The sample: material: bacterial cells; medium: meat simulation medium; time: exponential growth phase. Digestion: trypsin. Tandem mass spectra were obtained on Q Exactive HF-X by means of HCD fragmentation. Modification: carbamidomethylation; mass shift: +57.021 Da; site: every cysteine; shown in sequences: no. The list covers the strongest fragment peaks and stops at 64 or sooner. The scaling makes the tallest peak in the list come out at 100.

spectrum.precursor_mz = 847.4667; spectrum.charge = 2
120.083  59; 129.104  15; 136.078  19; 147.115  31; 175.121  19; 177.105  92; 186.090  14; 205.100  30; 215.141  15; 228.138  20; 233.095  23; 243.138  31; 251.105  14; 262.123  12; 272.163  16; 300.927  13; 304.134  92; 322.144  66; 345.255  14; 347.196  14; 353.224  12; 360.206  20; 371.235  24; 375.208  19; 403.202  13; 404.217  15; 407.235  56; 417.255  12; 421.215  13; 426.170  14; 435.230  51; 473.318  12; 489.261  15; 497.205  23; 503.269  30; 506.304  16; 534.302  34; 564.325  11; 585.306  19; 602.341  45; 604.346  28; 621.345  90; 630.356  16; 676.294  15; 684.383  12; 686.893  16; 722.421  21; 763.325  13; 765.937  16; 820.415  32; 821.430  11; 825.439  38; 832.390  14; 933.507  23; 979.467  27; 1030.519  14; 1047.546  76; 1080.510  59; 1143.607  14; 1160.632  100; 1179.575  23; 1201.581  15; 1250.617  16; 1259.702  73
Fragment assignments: 147.115 [y1], 347.196 [y3], 604.346 [y5], 820.415 [y7], 933.507 [y8], 1047.546 [y9], 1160.632 [y10], 1259.702 [y11], 630.356 [y11^2], 686.893 [y12^2], 722.421 [y13^2], 765.937 [y14^2], 251.105 [b2], 322.144 [b3], 435.230 [b4], 534.302 [b5], 129.104 [y1-H2O], 1030.519 [y9-NH3], 1143.607 [y10-NH3], 621.345 [y11-H2O^2], 233.095 [b2-H2O], 304.134 [b3-H2O], 407.235 [a4], 506.304 [a5], 215.141 [int. IT], 228.138 [int. LN], 272.163 [int. SAI], 371.235 [int. SAIV], 136.078 [imm Y]
Candidate peptides: {"YSAIVLNITDKEAEK": "99%"}
Mods: none | Elemental formula: C75H124N18O26 | Theoretical neutral mass: 1692.8934 Da | Mass error: +15.0 ppm | Share of listed intensity explained: 56% | Cleavages seen: 11 of 14 | Taxon: Brochothrix thermosphacta | Measured neutral mass: 1692.919 Da | Residues the ladder does not order: T9-D10, K11-E12, A13-E14